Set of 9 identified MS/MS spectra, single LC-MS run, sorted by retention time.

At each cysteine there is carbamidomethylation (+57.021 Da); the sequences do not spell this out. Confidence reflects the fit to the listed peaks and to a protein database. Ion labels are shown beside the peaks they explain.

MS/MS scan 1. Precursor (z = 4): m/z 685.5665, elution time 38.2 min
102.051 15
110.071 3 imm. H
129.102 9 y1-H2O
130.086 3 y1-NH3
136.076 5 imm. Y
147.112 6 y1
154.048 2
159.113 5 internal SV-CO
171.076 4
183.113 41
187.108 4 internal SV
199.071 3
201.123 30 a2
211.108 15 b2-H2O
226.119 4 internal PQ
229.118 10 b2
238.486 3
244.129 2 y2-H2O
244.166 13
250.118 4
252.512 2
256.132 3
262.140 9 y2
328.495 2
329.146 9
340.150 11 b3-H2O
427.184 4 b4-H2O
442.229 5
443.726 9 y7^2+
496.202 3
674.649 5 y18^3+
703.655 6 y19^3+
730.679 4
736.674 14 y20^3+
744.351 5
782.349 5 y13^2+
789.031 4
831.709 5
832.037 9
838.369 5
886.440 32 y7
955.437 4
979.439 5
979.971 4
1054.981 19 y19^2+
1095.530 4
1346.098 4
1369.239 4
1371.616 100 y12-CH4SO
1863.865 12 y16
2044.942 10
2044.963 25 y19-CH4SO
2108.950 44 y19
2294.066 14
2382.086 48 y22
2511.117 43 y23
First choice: EVESSVSSAGDKKEEGSM(ox)PQYHVDK
Conf.: 0.90
Could also be: none found
Monoisotopic mass: 2738.2341 Da
Precursor error: +1.0 ppm
Intensity explained: 72%
Source protein: Proline dehydrogenase 1, mitochondrial (slgA, Q04499)
Location: 222-246
Order not shown by the fragments: E1-V2, S8-A9, G10-K12, K13-M18, P19-V23

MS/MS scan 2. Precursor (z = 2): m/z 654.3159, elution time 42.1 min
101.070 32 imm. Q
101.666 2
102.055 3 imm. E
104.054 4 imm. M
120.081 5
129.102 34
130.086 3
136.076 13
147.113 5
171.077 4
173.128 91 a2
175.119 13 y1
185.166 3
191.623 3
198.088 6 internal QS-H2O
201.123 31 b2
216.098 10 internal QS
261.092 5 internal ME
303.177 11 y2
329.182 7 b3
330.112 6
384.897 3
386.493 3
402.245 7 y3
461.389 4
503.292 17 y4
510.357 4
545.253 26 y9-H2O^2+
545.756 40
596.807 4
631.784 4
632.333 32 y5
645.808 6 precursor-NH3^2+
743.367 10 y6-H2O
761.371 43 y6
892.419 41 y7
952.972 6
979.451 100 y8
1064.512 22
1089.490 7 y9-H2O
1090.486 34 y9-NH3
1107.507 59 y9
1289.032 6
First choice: TVQSMEETVQR
Conf.: 0.99
Could also be: none found
Monoisotopic mass: 1306.6187 Da
Precursor error: -1.1 ppm
Intensity explained: 77%
Order not shown by the fragments: T1-V2

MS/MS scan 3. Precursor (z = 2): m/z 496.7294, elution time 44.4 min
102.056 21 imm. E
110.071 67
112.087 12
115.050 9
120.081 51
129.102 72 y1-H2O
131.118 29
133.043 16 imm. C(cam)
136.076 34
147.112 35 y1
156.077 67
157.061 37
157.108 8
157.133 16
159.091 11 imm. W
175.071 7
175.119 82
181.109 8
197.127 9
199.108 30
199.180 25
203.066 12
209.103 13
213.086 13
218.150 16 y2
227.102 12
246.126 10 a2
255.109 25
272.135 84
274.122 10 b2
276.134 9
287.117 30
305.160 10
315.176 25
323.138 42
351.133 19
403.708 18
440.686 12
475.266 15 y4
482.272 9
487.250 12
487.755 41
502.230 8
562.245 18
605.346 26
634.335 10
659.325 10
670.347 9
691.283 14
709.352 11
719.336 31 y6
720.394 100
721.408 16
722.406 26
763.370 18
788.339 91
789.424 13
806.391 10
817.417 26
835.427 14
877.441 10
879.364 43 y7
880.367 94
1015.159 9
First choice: ICEDAWAK
Conf.: 0.90
Could also be: none found
Monoisotopic mass: 991.4433 Da
Precursor error: +0.9 ppm
Intensity explained: 17%
Source protein: 2-oxoglutarate dehydrogenase, mitochondrial (Ogdh2, Q95T35)
Location: 582-589
Order not shown by the fragments: E3-D4, A5-W6

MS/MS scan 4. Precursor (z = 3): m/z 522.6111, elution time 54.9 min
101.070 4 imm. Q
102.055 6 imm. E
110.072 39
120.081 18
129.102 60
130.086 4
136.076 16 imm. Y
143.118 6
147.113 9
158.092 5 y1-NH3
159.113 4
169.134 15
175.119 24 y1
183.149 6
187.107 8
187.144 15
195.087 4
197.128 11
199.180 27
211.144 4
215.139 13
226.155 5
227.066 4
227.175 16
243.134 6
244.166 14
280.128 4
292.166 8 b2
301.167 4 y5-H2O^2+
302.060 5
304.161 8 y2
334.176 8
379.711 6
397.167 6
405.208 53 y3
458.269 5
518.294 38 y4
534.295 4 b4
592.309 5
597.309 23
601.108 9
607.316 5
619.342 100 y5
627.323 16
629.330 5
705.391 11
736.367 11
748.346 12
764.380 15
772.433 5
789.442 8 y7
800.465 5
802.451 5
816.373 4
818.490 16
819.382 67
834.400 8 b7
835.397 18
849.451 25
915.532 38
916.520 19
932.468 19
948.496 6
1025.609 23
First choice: YKIEDQGLTLTER
Conf.: 0.99
Could also be: none found
Monoisotopic mass: 1564.8097 Da
Precursor error: +1.1 ppm
Intensity explained: 29%
Source protein: GH26960p (Porin2, Q9VKP2)
Location: 63-75
Order not shown by the fragments: Y1-K2, I3-E4, D5-Q6
Likely also present: KPLINFSPK, 2+, precursor 522.32. Ions: y1 at 147.113; b2 at 226.155; y2 at 244.166; y5 at 592.309; y6 at 705.391; b7 at 800.465; y8 at 915.532

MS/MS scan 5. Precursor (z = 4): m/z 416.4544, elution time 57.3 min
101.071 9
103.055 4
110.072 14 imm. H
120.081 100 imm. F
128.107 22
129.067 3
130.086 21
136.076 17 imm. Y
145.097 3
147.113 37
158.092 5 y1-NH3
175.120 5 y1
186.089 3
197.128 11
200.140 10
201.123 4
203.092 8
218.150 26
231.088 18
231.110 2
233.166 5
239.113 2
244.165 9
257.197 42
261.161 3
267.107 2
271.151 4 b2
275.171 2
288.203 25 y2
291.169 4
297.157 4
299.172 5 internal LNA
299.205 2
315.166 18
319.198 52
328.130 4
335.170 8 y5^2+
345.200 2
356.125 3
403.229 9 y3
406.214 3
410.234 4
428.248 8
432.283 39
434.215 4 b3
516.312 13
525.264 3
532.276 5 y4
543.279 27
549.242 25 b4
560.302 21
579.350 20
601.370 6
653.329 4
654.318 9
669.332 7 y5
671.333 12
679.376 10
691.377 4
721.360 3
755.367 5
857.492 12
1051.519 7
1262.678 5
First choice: RNYDLNAFHEDLR
Conf.: 0.99
Could also be: none found
Monoisotopic mass: 1661.7910 Da
Precursor error: -1.5 ppm
Intensity explained: 30%
Source protein: Dynein heavy chain at 16F (Dhc16F, Q9VWZ3)
Location: 2410-2422
Order not shown by the fragments: R1-N2, L5-F8
Likely also present: KGELDQFITAK, 3+, precursor 417.23. Ions: y1 at 147.113; y2 at 218.150; b3 at 315.166; y3 at 319.198; b4 at 428.248; y4 at 432.283; b5 at 543.279; y5 at 579.350; b6 at 671.333

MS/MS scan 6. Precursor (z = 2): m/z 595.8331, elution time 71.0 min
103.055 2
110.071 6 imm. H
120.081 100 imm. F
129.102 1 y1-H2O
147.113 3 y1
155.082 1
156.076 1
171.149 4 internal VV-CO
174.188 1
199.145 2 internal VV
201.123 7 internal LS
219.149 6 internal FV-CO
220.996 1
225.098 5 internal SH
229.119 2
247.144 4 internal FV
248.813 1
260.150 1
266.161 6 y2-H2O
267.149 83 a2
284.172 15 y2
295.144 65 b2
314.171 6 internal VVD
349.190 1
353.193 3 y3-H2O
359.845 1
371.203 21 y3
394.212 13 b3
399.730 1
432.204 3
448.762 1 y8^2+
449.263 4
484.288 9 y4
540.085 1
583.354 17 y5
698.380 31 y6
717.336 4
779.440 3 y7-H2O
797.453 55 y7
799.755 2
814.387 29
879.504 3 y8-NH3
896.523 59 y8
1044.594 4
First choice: FFVVDVLSHK
Conf.: 0.99
Could also be: none found
Monoisotopic mass: 1189.6495 Da
Precursor error: +1.8 ppm
Intensity explained: 90%
Source protein: MIP05510p (CG12973, Q9VP43)
Location: 1424-1433
Order not shown by the fragments: none

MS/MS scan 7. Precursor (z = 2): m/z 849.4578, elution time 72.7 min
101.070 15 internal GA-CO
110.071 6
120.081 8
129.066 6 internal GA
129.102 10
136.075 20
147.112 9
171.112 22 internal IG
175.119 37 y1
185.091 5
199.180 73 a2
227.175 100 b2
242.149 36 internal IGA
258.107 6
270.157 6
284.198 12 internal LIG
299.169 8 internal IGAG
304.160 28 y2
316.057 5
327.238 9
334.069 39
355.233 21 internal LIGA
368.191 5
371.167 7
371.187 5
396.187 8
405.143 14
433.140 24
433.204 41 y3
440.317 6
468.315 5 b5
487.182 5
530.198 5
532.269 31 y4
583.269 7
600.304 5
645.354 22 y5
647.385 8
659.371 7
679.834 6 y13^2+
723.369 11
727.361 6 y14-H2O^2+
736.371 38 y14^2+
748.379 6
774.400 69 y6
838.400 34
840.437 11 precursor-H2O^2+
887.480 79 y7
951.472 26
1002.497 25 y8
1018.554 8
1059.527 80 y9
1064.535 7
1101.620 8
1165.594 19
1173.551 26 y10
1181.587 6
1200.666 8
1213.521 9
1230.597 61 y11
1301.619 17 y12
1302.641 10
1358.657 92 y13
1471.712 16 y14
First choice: LLIGAGNGDIELVEER
Conf.: 0.99
Could also be: none found
Monoisotopic mass: 1696.8996 Da
Precursor error: +0.9 ppm
Intensity explained: 72%
Order not shown by the fragments: none

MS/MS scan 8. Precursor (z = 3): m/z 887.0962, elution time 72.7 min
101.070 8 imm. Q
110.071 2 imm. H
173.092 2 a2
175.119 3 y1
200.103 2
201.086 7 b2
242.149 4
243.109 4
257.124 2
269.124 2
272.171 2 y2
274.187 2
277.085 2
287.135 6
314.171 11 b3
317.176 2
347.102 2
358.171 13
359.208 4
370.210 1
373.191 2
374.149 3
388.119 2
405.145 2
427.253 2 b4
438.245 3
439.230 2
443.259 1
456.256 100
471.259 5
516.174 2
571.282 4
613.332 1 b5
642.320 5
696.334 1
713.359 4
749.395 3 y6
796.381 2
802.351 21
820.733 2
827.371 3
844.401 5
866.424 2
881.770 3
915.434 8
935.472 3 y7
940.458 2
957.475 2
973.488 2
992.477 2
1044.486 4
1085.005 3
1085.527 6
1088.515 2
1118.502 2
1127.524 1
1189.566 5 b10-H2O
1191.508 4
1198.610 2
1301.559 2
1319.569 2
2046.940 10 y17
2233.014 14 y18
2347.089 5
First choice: AELLWAQEEHKNM(ox)GAWSYVQPR
Conf.: 0.90
Could also be: none found
Monoisotopic mass: 2658.2649 Da
Precursor error: +0.7 ppm
Intensity explained: 21%
Order not shown by the fragments: A1-E2, A6-A15, S17-Q20

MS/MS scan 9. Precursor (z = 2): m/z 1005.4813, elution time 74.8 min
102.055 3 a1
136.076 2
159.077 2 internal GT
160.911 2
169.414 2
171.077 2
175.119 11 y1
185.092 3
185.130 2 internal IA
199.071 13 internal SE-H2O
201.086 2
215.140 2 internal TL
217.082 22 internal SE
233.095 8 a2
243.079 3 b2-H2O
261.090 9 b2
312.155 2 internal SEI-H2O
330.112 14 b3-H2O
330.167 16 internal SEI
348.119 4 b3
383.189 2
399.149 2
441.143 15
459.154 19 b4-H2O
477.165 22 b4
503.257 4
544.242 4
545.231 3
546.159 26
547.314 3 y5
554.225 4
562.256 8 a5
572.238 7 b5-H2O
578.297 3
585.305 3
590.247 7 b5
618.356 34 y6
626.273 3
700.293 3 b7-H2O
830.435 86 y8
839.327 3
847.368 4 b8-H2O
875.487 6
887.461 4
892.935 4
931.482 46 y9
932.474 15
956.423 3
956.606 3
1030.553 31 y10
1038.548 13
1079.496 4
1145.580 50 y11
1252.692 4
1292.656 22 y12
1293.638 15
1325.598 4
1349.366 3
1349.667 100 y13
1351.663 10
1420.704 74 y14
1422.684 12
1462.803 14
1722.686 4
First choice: EMSEIAGFDVTPDAGTTLR
Conf.: 0.99
Could also be: none found
Monoisotopic mass: 2008.9412 Da
Precursor error: +3.4 ppm
Intensity explained: 75%
Source protein: Dynein heavy chain at 62B (Dhc62B, Q7KVA7)
Location: 800-818
Order not shown by the fragments: E1-M2, P12-D13, G15-L18

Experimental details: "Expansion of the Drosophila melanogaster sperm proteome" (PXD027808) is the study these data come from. The sample was taken from Drosophila melanogaster. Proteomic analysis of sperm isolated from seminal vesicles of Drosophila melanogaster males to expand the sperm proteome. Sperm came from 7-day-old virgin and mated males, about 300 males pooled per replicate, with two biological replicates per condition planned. Sample conditions: strain: w1118; material: sperm from seminal vesicles; time: 7 days old; medium: cornmeal medium. Enzyme: trypsin. MS/MS acquired on Q Exactive.